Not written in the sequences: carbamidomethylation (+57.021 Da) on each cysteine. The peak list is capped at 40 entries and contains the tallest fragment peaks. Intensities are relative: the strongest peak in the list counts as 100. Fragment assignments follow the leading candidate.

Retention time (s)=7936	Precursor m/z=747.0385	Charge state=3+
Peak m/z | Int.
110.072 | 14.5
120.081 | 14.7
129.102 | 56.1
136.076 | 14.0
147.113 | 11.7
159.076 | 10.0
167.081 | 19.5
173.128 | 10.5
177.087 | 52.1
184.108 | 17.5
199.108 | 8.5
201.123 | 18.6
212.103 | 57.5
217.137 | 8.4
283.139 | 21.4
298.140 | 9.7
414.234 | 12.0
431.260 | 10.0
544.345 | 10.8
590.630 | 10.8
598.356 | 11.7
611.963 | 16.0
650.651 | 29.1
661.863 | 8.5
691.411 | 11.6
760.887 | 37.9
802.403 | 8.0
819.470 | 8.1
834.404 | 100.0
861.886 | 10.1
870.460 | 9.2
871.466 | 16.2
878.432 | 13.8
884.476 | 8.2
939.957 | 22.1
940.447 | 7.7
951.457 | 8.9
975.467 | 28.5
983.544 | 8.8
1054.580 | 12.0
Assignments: 110.072 -> imm H; 159.076 -> y2-H2O; 173.128 -> int LS-CO; 177.087 -> y2; 184.108 -> int PN-CO; 199.108 -> b4-NH3 2+; 201.123 -> int LS; 212.103 -> int PN; 283.139 -> int PNA; 414.234 -> b4; 598.356 -> b6; 760.887 -> b15 2+; 834.404 -> b16 2+; 884.476 -> b9; 939.957 -> b18 2+; 975.467 -> b19 2+; 983.544 -> b10; 1054.580 -> b11
Call: KVADALTNAVAHVDDM[+15.9949]PNALSA [90%]
PTMs: oxidation on M16; Molecular formula: C94H155N27O34S; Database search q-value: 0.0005; Protein: Hemoglobin subunit alpha (HBA1, P69905); Location: 62-83

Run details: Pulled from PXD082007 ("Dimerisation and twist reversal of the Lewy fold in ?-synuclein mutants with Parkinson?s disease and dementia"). The sample was prepared from Homo sapiens. The sample: material: brain; extract: sarkosyl-insoluble fraction; clinical group: Parkinson's disease; method: label-free LC-MS/MS, Q Exactive Plus. Cleaved with trypsin. The fragments were produced by HCD.